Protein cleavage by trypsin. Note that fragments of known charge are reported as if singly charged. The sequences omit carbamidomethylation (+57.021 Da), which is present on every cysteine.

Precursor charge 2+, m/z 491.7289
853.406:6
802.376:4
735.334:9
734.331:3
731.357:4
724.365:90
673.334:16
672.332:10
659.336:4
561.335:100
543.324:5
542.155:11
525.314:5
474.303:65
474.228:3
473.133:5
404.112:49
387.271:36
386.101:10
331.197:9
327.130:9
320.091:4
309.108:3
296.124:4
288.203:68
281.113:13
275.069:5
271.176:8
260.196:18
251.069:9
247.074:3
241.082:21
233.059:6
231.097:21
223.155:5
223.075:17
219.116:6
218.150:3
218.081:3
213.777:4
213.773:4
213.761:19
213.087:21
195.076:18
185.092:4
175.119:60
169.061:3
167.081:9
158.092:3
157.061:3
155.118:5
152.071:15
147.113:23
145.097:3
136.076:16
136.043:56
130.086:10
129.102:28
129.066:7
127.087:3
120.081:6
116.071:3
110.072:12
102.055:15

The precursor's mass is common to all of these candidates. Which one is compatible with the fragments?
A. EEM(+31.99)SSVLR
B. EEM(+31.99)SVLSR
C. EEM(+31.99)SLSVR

The answer is A.

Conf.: 90%
Assigned peaks:
102.055  a1
158.092  y1-NH3
175.119  y1
223.075  internal M(+31.99)S-CO
231.097  a2
233.059  internal M(+31.99)S-H2O
241.082  b2-H2O
251.069  internal M(+31.99)S
271.176  y2-NH3
288.203  y2
387.271  y3
404.112  b3-H2O
474.303  y4
543.324  y5-H2O
561.335  y5
724.365  y6
853.406  y7